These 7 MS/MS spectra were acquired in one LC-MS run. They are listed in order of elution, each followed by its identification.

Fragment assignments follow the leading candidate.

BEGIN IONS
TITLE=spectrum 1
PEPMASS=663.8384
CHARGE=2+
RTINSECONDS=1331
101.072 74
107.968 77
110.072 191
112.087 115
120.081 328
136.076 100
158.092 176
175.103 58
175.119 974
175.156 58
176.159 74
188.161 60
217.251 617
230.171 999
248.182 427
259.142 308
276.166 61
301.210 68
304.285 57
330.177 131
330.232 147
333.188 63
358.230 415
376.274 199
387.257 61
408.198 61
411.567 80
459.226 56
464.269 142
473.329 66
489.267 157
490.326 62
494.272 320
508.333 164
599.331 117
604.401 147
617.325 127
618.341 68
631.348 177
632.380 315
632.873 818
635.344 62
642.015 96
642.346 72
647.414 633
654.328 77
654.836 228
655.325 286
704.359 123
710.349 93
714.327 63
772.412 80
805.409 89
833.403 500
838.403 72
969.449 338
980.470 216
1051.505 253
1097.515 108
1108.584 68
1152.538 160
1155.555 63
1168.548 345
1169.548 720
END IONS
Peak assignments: 230.17 is intact tag | 175.12 is y1 | 833.40 is b5 | 358.23 is b1 | 969.45 is y8 | 120.08 is immonium F | 494.27 is y4 | 259.14 is y2-NH3 | 655.33 is prec-NH3²⁺ | 1051.51 is b7 | 654.84 is prec-H2O²⁺ | 980.47 is b6 | 158.09 is y1-NH3 | 489.27 is b2 | 330.23 is a1 | 330.18 is y3-NH3 | 617.33 is b3 | 704.36 is b4 | 112.09 is immonium R-NH3 | 710.35 is y6 | 805.41 is a5 | 101.07 is immonium Q | 838.40 is y7 | 276.17 is y2
Interpretation: [TMT6plex]-QMQSEFATR [99%]

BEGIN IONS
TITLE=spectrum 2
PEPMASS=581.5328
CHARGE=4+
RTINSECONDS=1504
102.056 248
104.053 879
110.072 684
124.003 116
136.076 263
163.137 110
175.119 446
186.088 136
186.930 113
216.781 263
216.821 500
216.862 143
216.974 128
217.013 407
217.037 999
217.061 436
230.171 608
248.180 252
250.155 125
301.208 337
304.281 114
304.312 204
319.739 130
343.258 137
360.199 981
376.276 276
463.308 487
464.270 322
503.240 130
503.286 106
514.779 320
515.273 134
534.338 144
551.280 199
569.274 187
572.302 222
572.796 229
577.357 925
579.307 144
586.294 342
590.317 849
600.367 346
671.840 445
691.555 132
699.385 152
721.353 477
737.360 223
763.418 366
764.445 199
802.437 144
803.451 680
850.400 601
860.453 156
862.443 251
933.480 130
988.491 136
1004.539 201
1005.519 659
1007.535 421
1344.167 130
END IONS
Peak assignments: 104.05 is immonium M | 590.32 is b3 | 110.07 is immonium H | 230.17 is intact tag | 850.40 is b5 | 463.31 is y2 | 721.35 is b4 | 671.84 is y9²⁺ | 600.37 is y3 | 514.78 is y6²⁺ | 376.28 is y1 | 136.08 is immonium Y | 102.06 is immonium E | 737.36 is y10²⁺ | 572.30 is b3-H2O | 343.26 is b1 | 503.29 is b2
Interpretation: [TMT6plex]-LC[Carbamidomethyl]SMEMGQEHQYHSK[TMT6plex] [99%]

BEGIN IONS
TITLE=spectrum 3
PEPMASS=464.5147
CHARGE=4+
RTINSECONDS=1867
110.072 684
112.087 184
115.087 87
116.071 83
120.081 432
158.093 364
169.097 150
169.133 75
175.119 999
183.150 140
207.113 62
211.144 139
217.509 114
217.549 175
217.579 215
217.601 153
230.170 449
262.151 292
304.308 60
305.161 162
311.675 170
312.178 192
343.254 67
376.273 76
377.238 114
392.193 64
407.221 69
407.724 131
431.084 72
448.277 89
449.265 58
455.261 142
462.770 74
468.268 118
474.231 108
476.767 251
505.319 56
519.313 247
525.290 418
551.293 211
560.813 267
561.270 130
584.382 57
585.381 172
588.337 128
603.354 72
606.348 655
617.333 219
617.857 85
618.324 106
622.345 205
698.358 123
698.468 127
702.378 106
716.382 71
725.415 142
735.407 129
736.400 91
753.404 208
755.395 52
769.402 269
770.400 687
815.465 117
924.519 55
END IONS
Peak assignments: 175.12 is y1 | 110.07 is immonium H | 230.17 is intact tag | 525.29 is y5 | 158.09 is y1-NH3 | 560.81 is b8²⁺ | 476.77 is b6²⁺ | 622.35 is y6 | 312.18 is y2 | 112.09 is immonium R-NH3 | 311.68 is y6²⁺ | 468.27 is y4 | 815.47 is b5 | 702.38 is b4 | 343.25 is b1
Interpretation: [TMT6plex]-LAQC[Carbamidomethyl]LHPALPGGVHR [99%]

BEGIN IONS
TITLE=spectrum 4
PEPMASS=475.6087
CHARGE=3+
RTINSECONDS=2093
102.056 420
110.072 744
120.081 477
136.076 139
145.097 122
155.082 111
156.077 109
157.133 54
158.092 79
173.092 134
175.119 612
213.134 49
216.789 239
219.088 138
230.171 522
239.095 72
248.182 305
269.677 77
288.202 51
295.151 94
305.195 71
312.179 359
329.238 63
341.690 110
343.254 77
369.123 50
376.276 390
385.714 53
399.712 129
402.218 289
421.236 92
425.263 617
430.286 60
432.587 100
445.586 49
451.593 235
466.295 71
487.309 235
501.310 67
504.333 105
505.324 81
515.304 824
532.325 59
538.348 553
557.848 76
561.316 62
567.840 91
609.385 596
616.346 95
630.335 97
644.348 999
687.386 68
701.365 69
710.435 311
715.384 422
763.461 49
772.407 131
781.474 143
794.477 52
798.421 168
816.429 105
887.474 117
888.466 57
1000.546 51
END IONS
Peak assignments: 644.35 is b4 | 515.30 is b3 | 110.07 is immonium H | 425.26 is y3 | 175.12 is y1 | 609.39 is y5 | 538.35 is y4 | 230.17 is intact tag | 715.38 is b5 | 102.06 is immonium E | 312.18 is y2 | 710.44 is y6 | 402.22 is b2 | 487.31 is a3 | 798.42 is b6-H2O | 781.47 is y7 | 173.09 is internal AT | 145.10 is internal AT-CO | 887.47 is b7 | 155.08 is internal AT-H2O | 816.43 is b6 | 295.15 is y2-NH3 | 158.09 is y1-NH3 | 269.68 is y4²⁺ | 305.20 is y5²⁺ | 687.39 is a5 | 1000.55 is b8 | 763.46 is y7-H2O | 213.13 is y3²⁺
Interpretation: [TMT6plex]-DGLEATALLHR [99%]

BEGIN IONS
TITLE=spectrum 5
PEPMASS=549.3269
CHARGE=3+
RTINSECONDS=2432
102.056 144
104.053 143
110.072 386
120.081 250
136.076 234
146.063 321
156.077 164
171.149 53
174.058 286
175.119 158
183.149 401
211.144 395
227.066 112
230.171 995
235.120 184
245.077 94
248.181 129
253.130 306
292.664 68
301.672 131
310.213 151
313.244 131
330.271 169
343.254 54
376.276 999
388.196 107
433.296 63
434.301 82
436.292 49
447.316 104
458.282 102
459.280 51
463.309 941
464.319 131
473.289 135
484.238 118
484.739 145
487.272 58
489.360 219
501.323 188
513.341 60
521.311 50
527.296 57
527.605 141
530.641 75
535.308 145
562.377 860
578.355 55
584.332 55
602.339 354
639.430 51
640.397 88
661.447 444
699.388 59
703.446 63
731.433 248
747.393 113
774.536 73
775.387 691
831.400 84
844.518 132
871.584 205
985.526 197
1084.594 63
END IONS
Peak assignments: 376.28 is y1 | 230.17 is intact tag | 463.31 is y2 | 562.38 is y3 | 775.39 is b4 | 661.45 is y4 | 183.15 is internal PL-CO | 211.14 is internal PL | 602.34 is internal EDK[TMT6plex] | 146.06 is a1 | 174.06 is b1 | 871.58 is y6 | 985.53 is b6 | 310.21 is internal PLV | 102.06 is immonium E | 104.05 is immonium M | 747.39 is a4 | 227.07 is internal ED-H2O | 388.20 is b4²⁺ | 245.08 is internal ED | 774.54 is y5 | 1084.59 is b7 | 699.39 is internal EDK[TMT6plex]P | 436.29 is y6²⁺
Interpretation: [Acetyl]-MEDK[TMT6plex]PLVVSK[TMT6plex] [99%]

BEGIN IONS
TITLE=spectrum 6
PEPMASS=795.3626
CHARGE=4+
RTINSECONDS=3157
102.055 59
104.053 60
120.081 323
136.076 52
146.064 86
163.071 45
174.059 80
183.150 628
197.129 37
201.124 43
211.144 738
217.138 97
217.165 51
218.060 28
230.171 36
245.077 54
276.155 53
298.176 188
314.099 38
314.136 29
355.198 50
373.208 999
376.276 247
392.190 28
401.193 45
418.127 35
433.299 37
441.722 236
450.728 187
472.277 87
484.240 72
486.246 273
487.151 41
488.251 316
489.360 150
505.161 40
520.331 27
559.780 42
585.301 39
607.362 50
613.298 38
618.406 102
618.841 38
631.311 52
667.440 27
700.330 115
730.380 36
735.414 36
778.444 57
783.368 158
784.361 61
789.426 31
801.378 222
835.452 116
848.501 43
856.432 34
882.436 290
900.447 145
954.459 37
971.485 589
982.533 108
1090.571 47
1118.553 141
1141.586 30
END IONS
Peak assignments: 120.08 is immonium F | 376.28 is y1 | 489.36 is y2 | 835.45 is y5 | 982.53 is y6 | 618.41 is y3 | 146.06 is a1 | 174.06 is b1 | 104.05 is immonium M | 102.06 is immonium E | 778.44 is y4 | 136.08 is immonium Y | 487.15 is b4-H2O | 505.16 is b4 | 230.17 is intact tag | 418.13 is b3
Interpretation: [Acetyl]-MEDSMDMDMSPLRPQNYLFGC[Carbamidomethyl]ELK[TMT6plex] [90%]
Probably mixed in: [TMT6plex]-GLGPIEEDTILVIDPNNAEILQSSGK[TMT6plex] (4+, m/z 795.94): 433.30 is y2 | 520.33 is y3 | 607.36 is y4 | 667.44 is b5 | 848.50 is y6

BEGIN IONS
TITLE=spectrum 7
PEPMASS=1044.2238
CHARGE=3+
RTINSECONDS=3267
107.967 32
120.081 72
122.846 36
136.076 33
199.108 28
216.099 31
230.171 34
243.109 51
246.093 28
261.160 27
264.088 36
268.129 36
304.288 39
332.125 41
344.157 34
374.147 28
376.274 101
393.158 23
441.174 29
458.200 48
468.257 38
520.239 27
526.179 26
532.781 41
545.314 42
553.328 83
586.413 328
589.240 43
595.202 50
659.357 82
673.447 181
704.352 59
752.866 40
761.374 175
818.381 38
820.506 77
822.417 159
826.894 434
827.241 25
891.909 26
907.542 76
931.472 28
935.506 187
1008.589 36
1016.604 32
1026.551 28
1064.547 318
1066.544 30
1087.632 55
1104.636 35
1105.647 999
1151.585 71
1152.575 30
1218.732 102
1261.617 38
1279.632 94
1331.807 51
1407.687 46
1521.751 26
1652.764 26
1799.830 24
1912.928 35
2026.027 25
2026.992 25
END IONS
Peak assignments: 1105.65 is y8 | 586.41 is y3 | 1064.55 is b7 | 935.51 is b6 | 673.45 is y4 | 822.42 is b5 | 1218.73 is y9 | 376.27 is y1 | 1279.63 is b9 | 553.33 is y8²⁺ | 659.36 is b4 | 820.51 is y5 | 907.54 is y6 | 120.08 is immonium F | 1151.59 is b8 | 1087.63 is y8-H2O | 243.11 is internal QN | 1331.81 is y10 | 458.20 is internal SQQN | 1407.69 is b10 | 545.31 is b3 | 1261.62 is b9-H2O | 1008.59 is y7 | 1912.93 is b14 | 230.17 is intact tag | 344.16 is internal SQQ | 136.08 is immonium Y | 216.10 is internal SQ | 199.11 is internal PT | 246.09 is internal NM | 374.15 is internal QNM | 261.16 is internal FL | 520.24 is internal NYLE | 1521.75 is b11 | 1652.76 is b12 | 2026.03 is b15 | 1799.83 is b13 | 393.16 is internal NMF
Interpretation: [TMT6plex]-ESVNYLESQQNMFLIPTSFSPLK[TMT6plex] [99%]

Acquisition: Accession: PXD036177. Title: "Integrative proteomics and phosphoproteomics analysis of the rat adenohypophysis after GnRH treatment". The sample under study is from Rattus norvegicus. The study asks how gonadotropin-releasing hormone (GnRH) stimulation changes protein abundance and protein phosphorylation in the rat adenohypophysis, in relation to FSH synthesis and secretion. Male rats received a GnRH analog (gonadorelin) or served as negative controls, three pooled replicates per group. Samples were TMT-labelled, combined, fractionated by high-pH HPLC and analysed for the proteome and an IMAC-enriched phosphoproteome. Sample conditions: material: adenohypophysis; multiplexed conditions: negative control and GnRH (gonadorelin) treated. Digestion: trypsin. Fragmentation was carried out by HCD, with Q Exactive HF as the instrument.